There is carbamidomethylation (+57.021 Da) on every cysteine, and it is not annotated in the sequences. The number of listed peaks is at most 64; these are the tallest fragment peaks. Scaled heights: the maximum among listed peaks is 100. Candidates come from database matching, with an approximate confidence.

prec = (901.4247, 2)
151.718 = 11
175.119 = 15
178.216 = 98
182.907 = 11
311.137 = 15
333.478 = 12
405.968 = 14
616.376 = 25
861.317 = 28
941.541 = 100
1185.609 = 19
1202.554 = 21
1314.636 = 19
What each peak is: y1 at 175.12 | y5 at 616.38 | b7 at 861.32 | y8 at 941.54 | y10 at 1185.61
Best candidate: KDDEEEDPLDQLISR
Probability: 0.90
Lower-ranked matches: -
Theoretical neutral mass: 1800.8378 Da; Mass error: -1.6 ppm; Matched intensity: 48%; Protein: Cytochrome c oxidase assembly factor 4 homolog, mitochondrial (COA4, Q9NYJ1); Taxon: Homo sapiens; Measured neutral mass: 1800.835 Da; Order taken from the database: K1-E5, E6-D7, P8-D10, Q11-S14

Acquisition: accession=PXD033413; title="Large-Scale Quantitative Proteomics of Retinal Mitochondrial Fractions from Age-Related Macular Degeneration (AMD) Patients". Sampled organism(s): Homo sapiens. Experimental condition: material: retinal pigment epithelium, organelle-enriched fraction; clinical group: no AMD (Minnesota Grading System stage 1). The proteins underwent trypsin digestion. The experiment used Orbitrap Fusion Lumos as its mass spectrometer.